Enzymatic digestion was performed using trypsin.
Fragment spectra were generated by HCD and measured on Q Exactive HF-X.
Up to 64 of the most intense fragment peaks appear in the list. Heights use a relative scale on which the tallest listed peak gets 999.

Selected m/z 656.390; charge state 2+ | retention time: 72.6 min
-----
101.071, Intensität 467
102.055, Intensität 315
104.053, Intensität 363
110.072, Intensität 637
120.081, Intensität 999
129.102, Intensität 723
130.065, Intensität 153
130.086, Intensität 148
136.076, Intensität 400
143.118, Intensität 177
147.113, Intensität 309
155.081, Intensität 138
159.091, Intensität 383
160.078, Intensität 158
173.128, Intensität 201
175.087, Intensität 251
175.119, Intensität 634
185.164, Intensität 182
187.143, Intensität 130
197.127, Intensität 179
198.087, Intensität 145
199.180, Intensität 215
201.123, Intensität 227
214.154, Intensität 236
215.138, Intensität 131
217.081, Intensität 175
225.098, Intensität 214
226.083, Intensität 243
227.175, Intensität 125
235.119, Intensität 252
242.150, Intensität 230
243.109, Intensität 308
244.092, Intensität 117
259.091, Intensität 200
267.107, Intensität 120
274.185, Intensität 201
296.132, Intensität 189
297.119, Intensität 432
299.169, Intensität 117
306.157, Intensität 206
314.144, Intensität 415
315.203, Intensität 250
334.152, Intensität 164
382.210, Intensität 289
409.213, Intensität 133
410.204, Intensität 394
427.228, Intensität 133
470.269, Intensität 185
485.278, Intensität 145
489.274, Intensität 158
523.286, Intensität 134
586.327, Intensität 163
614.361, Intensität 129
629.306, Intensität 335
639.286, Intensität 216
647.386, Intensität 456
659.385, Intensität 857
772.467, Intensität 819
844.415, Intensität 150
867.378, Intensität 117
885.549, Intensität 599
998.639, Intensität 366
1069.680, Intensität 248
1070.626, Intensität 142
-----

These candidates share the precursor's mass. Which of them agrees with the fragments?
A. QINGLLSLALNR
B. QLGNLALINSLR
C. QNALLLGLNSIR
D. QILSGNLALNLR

C: QNALLLGLNSIR.

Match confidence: confident
Peak identities:
y_6	659.385
y_7	772.467
y_1	175.119
y_8	885.549
a_1	101.071
prec-H2O++	647.386
b_3-NH3	297.119
b_3	314.144
b_4-NH3	410.204
y_9	998.639
b_2	243.109
y_10	1069.680
b_2-NH3	226.083
b_2-H2O	225.098
b_3-H2O	296.132
y_4	489.274
b_5-NH3	523.286
b_4-H2O	409.213
b_4	427.228
int(NAL)	299.169